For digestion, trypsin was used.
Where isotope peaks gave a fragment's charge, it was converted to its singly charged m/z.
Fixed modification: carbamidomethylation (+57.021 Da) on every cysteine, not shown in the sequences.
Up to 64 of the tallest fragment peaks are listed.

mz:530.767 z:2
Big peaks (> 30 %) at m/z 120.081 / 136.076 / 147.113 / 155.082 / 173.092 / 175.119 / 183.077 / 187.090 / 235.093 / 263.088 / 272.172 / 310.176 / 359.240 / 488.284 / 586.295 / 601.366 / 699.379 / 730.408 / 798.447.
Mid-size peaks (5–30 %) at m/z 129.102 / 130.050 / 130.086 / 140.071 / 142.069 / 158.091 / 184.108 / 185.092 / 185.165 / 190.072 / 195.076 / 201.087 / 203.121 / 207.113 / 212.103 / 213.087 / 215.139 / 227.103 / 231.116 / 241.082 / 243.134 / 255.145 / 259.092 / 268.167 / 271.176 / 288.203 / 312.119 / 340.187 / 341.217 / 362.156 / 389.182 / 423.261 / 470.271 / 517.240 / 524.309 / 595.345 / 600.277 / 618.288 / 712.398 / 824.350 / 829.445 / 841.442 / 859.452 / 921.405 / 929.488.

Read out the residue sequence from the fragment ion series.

In neutral form, the 2+ precursor at m/z 530.767 has a mass of 1059.519 Da.

y ladder from the C-terminus, baseline water + proton = 19.018:
y1 175.119: +156.101 = R
y2 272.172: +97.053 = P
y ion 586.295: +314.123 = possibly Q + W (order not shown)
y ion 699.379: +113.084 = L/I
y ion 798.447: +99.068 = V
y ion 929.488: +131.041 = M
MH+ - last y ion: 131.04 = M

b series (read from the N-terminus; start 1.007, a proton):
b2 263.088: +262.081 = possibly D + F, or D + M(+15.99), or M + M (order not shown)
b3 362.156: +99.068 = V

Partial sequence: MMVL<gap 314.123>PR. I and L are not distinguished.

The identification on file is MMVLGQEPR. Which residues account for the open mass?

GQE weighs 314.123, for the gap of 314.123.
Its calculated mass is 1059.521 Da, and the precursor gives 1059.519.

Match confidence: good
Peak identities: [(175.119, "y(1)"), (272.172, "y(2)"), (586.295, "y(5)"), (699.379, "y(6)"), (798.447, "y(7)"), (929.488, "y(8)"), (263.088, "b(2)"), (362.156, "b(3)"), (158.091, "y(1)-NH3"), (255.145, "y(2)-NH3"), (235.093, "a(2)")]
Probable second peptide in the scan: EAEELEALR (2+, m/z 530.27): b(2) 201.087, y(2) 288.203, y(3) 359.240, y(4) 488.284, y(5) 601.366, y(6) 730.408, y(7) 859.452